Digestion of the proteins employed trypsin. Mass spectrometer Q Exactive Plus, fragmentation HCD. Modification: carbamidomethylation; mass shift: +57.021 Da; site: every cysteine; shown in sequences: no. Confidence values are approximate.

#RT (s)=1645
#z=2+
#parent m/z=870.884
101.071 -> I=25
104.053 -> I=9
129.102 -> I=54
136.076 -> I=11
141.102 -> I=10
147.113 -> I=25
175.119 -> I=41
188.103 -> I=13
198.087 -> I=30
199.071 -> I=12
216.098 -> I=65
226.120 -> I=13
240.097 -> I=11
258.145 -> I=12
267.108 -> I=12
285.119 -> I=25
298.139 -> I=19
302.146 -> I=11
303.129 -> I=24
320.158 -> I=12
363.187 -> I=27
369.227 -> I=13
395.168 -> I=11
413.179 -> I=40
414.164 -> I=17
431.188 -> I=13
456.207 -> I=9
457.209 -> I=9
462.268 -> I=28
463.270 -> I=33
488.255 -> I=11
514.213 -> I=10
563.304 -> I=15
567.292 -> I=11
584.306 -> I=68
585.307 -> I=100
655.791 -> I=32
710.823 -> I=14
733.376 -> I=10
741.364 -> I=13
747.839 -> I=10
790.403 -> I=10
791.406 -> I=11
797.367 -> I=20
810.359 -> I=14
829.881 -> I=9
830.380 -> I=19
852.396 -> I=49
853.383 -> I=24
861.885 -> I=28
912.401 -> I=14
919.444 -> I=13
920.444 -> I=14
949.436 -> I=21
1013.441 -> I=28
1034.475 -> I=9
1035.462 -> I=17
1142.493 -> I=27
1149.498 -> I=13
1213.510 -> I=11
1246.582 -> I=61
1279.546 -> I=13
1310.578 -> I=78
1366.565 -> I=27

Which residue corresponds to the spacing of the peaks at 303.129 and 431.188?
The observed gap, 128.059, agrees with the residue mass of glutamine (Q), 128.059.

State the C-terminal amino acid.
K (lysine).

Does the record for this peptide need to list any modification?
Yes. Reportable: oxidation on M11.

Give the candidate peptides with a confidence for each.
QSSQPAETDSM(ox)SLSEK (confidence 0.99)

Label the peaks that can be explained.
y1 147.11
y3 363.19
y5 563.30
y7 797.37
y8 912.40
y9 1013.44
y10 1142.49
y11 1213.51
y12 1310.58
y12^2 655.79
b2 216.10
b3 303.13
b4 431.19
y1-H2O 129.10
y2-H2O 258.15
y7-CH4SO 733.38
y12-CH4SO 1246.58
y13-H2O^2 710.82
b2-H2O 198.09
b2-NH3 199.07
b3-H2O 285.12
b4-H2O 413.18
b4-NH3 414.16
a1 101.07
a2 188.10
p-H2O^2 861.89
int(QP) 226.12
int(PAE) 298.14
int(PAETD) 514.21
imm. M 104.05

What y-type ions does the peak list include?
y1, y3, y5, y7, y8, y9, y10, y11 and y12.

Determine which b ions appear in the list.
b2, b3 and b4.

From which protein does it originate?
Zinc finger C3HC-type protein 1 (ZC3HC1, Q86WB0), residues 470 to 485.